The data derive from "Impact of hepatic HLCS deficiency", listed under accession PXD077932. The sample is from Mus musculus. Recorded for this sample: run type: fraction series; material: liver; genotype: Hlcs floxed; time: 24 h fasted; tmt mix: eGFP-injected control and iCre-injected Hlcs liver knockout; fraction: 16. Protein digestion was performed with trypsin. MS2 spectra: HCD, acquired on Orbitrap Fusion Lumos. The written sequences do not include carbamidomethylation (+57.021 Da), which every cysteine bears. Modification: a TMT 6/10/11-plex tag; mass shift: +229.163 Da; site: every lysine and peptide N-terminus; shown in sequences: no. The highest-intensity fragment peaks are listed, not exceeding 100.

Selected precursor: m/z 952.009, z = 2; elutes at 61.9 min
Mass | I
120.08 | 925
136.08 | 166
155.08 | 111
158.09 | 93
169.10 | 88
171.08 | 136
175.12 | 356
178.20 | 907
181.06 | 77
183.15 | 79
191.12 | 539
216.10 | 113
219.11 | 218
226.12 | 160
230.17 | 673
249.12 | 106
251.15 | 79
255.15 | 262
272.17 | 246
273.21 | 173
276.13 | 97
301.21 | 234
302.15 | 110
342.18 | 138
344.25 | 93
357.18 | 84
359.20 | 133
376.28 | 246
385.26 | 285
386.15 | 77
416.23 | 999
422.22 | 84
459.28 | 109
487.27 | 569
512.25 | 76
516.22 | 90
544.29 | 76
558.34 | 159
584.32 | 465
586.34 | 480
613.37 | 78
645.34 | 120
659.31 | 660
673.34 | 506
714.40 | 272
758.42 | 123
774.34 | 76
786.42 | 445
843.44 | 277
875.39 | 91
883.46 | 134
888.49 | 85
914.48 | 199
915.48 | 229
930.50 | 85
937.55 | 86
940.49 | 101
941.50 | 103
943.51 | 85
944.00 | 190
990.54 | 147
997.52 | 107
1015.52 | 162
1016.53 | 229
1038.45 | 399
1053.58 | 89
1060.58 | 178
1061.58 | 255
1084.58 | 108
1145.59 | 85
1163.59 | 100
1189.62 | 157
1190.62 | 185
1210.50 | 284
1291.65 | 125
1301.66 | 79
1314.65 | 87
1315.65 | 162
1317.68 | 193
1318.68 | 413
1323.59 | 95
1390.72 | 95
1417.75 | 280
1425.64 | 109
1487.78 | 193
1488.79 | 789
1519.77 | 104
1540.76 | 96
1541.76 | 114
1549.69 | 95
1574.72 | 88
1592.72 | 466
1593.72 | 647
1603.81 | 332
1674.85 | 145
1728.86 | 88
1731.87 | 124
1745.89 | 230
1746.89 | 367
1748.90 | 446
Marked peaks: y1 +R = 175.12, y2 +P = 272.17, y3 +L = 385.26, y5 +VE = 613.37, y7 +FQ = 888.49, y9 +AT = 1060.58, y10 +E = 1189.62, y11 +Q = 1317.68, y13 +AV = 1487.78, b1 +A = 301.21, b2 +D = 416.23, b3 +A = 487.27, b4 +V = 586.34, b5 +Q = 714.40, b6 +E = 843.44, b7 +A = 914.48, b8 +T = 1015.52, y1-NH3 = 158.09, y2-NH3 = 255.15, b8-H2O = 997.52, a1 = 273.21, a3 = 459.28, a4 = 558.34, int(VQE) = 357.18, immonium F = 120.08, intact tag = 230.17, b7 M+1 = 915.48, y10 M+1 = 1190.62
Rank 1: ADAVQEATFQVELPR, very strong, 99%
Formula: C81[13C]4H136N21[15N]O27 | Bond coverage: 12 of 14 | Source protein: Inter alpha-trypsin inhibitor, heavy chain 4 (Itih4, A6X935) | Organism: Mus musculus | Order not fixed by the main ion series: F9-Q10, V11-E12